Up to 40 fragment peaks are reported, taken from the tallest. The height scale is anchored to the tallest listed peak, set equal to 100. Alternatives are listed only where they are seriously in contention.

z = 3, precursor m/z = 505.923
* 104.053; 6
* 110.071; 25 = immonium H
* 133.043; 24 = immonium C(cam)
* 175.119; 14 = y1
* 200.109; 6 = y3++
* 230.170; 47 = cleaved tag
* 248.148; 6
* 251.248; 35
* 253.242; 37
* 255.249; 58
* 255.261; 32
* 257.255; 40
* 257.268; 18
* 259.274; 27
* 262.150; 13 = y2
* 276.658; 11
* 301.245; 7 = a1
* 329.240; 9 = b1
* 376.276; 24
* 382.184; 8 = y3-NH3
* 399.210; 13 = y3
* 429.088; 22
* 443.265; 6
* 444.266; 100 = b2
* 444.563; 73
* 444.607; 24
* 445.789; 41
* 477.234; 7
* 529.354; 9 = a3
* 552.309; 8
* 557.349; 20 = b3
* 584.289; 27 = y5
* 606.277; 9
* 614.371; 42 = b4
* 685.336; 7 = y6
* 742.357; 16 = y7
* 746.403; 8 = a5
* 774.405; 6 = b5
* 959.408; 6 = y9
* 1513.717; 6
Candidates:
1) [+229.1629]-VDLGC[+57.0215]GTGQHSR	firm
Modified residues: a TMT 6/10/11-plex tag on the N-terminus and carbamidomethylation on C5; Explained intensity: 45%; Bond coverage: 10 of 11; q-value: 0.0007; Source protein: Zgc:162396 (A0A3Q2EH43); Taxon: Cyprinodon variegatus; Neutral mass: 1514.747 Da; Specificity: one end was not made by the enzyme

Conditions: Derived from Cyprinodon variegatus. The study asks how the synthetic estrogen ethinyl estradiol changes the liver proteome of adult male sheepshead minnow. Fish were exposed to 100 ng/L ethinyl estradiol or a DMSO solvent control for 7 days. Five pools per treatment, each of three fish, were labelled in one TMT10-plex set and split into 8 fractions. The sample: run type: fraction series; material: liver; sex: male; TMT mix: 5 ethinyl estradiol 100 ng/L pools and 5 solvent control (DMSO) pools; time: 7 days exposure. The digesting enzyme was trypsin. Data were collected on LTQ Orbitrap Elite.